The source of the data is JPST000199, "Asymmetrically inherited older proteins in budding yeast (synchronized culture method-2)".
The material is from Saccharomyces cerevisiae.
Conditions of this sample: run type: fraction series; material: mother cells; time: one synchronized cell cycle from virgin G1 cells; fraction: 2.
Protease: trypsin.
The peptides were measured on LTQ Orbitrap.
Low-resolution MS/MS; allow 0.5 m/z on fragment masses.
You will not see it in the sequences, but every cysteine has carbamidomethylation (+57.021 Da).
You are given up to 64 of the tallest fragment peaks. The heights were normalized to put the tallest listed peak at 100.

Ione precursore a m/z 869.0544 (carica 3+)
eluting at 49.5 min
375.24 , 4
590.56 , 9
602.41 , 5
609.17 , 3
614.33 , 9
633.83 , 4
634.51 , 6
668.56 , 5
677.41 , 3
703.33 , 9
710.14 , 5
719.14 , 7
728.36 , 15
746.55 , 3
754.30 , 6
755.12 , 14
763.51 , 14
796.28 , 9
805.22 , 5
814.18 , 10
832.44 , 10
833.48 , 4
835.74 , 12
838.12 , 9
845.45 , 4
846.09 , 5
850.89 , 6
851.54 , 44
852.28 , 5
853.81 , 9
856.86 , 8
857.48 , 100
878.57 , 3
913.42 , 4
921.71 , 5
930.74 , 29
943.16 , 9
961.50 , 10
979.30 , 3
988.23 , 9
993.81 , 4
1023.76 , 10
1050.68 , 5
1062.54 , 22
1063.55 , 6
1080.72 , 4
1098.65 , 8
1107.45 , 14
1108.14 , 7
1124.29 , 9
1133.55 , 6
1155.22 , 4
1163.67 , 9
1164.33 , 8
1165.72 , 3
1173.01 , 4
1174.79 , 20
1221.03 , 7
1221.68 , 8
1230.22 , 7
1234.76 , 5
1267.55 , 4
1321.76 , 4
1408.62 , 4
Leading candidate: QETSNADGQHESSTATEETNIIDK
ID confidence: 0.99
Modifications: none | Monoisotopic mass: 2604.1423 Da | Error: -0.4 ppm | Bond coverage: 17 of 23 | Species: Saccharomyces cerevisiae | Measured neutral mass: 2604.141 Da | Order taken from the database: Q1-E2, G8-Q9, H10-E11, N20-I21, I22-K24
What each peak is: y3 (375.24), y5 (602.41), b6-NH3 (614.33), y6 (703.33), b15-H2O^2+ (763.51), y7 (832.44), y7 isotope (833.48), y15^2+ (838.12), b9-H2O (913.42), y17^2+ (930.74), b18-H2O^2+ (943.16), y8 (961.50), y18^2+ (988.23), y19^2+ (1023.76), y9 (1062.54), y9 isotope (1063.55), y20^2+ (1080.72), b21-NH3^2+ or b21-H2O^2+ (1107.45), y21^2+ (1124.29), y10 (1133.55), b22-H2O^2+ (1163.67), y22^2+ (1174.79), y11 (1234.76), y12 (1321.76), y13 (1408.62)